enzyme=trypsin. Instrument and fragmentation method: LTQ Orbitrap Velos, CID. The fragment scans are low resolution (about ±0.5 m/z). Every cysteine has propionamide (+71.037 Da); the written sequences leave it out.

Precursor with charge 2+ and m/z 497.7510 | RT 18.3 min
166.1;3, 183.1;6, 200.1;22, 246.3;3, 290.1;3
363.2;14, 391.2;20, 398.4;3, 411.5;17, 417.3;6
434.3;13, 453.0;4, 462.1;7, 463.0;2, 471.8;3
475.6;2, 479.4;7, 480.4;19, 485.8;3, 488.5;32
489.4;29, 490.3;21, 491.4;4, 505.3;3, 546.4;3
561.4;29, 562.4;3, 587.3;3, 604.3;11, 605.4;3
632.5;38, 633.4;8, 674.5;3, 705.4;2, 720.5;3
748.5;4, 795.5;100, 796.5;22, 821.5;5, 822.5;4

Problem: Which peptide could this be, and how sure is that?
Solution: AQYAAVTDR, confident

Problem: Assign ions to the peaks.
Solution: y7+ = 795.5, y6+ = 632.5, precursor-H2O++ = 488.5, y5+ = 561.4, y7+ isotope = 796.5, b2+ = 200.1, y4+ = 490.3, y3+ = 391.2, b3+ = 363.2, b4+ = 434.3, b6+ = 604.3, y6+ isotope = 633.4, b2-NH3+ = 183.1, b4-NH3+ = 417.3, y4+ isotope = 491.4, y5+ isotope = 562.4, y2+ = 290.1, y7++ = 398.4, b6-NH3+ = 587.3, b6+ isotope = 605.4, b5+ = 505.3, b7+ = 705.4

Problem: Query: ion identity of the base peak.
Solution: m/z 795.5: y7+, the last 7 residues (YAAVTDR), charge 1+.